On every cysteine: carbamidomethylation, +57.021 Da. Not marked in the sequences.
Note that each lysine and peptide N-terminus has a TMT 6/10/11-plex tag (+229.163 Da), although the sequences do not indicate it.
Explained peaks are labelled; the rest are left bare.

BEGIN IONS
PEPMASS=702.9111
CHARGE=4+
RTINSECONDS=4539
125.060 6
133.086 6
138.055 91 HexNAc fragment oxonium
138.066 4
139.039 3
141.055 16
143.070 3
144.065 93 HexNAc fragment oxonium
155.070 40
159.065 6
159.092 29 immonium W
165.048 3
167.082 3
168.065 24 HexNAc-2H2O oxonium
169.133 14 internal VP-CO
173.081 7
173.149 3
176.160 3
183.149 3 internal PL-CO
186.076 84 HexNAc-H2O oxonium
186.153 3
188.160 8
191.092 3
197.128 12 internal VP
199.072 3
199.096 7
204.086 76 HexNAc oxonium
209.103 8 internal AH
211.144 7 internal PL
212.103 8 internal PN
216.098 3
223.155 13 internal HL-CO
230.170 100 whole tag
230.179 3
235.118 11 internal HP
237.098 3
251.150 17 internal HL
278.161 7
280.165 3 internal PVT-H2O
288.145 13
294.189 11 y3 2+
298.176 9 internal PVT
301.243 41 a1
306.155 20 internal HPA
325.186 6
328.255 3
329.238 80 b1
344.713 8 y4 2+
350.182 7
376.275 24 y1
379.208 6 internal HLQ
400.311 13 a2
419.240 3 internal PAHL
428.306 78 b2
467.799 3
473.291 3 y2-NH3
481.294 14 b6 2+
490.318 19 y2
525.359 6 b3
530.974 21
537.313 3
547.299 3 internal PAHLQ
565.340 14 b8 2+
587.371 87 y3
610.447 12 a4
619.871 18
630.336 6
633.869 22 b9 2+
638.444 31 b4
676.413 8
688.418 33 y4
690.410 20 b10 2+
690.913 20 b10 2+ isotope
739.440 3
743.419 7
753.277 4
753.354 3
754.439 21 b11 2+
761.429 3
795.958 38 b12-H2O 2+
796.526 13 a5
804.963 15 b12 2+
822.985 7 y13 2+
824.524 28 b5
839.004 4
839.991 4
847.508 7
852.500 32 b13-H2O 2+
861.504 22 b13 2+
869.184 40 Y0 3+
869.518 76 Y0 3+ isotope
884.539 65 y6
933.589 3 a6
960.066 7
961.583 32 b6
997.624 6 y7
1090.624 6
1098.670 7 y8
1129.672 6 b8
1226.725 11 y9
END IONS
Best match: VVPLWHPAHLQTLPVTPNK + O-linked sugar of composition HexNAc1 (+203.079 Da) (site open), good, 90%

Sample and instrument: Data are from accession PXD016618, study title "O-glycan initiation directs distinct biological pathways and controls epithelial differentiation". Sample from Homo sapiens. Conditions of this sample: run type: fraction series; strain: HaCaT; material: keratinocyte cell line; extract: Jacalin lectin enriched desialylated O-glycopeptides; method: TMT10plex, Orbitrap Fusion, HCD/ETD; mixed conditions: wild type, GALNT1 knockout, GALNT2 knockout, GALNT3 knockout (three clones each); fraction: high pH fraction 8. Digested with trypsin.